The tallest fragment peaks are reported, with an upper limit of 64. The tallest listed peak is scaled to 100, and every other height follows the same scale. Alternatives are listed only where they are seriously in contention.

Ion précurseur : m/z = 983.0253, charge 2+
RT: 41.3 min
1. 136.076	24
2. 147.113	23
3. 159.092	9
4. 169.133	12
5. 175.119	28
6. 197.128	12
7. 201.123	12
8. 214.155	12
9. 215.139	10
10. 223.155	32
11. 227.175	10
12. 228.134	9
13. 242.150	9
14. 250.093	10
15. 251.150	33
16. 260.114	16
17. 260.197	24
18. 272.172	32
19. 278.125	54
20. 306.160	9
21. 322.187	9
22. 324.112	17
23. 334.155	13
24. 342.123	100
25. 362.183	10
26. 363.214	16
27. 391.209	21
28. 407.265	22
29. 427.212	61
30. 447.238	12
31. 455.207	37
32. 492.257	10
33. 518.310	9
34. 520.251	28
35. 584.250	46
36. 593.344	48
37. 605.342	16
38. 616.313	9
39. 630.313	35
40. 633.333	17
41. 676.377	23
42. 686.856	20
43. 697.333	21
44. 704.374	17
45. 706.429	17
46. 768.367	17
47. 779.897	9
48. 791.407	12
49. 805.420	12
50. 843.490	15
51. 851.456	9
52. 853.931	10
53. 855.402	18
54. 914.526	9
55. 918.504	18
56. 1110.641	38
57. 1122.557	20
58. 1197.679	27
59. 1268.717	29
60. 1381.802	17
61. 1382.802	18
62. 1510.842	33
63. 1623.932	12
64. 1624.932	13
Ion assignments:
y1: 147.11
y2: 260.20
y3: 407.27
y4: 593.34
y5: 706.43
y6: 843.49
y7: 914.53
y9: 1110.64
y10: 1197.68
y11: 1268.72
y12: 1381.80
y13: 1510.84
y14: 1623.93
b3: 342.12
b4: 455.21
b5: 584.25
b6: 697.33
b7: 768.37
b8: 855.40
b11: 1122.56
b12++: 630.31
b13++: 686.86
b14++: 779.90
b3-CH4SO: 278.13
b3-H2O: 324.11
b4-CH4SO: 391.21
b5-CH4SO: 520.25
b6-CH4SO: 633.33
b7-CH4SO: 704.37
b8-CH4SO: 791.41
a4: 427.21
int. PV-CO: 169.13
int. PV: 197.13
int. HI-CO: 223.16
int. HI: 251.15
int. WF-CO: 306.16
int. AHI: 322.19
int. WF: 334.16
int. IWF: 447.24
int. PVAHI: 518.31
imm W: 159.09
y12 isotope: 1382.80
y14 isotope: 1624.93
Top hit: M[Oxidation]GHIELASPVAHIWFLK (0.99)
Formula: C93H141N23O22S
Precursor error: +0.9 ppm
Share of listed intensity explained: 77%
Bonds covered: 13 of 16
Species: Aliivibrio salmonicida
Residues whose order the peaks leave open: M1-H3, P9-V10

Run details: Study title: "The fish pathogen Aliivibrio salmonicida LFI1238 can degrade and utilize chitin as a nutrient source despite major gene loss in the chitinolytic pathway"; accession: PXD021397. The analysed material came from Aliivibrio salmonicida LFI1238. Sample conditions: strain: LFI1238; medium: minimal medium with 1% beta-chitin as sole carbon source; time: mid-exponential phase. Proteolytic enzyme: trypsin. Instrument used: Q Exactive. Fragmentation used: HCD.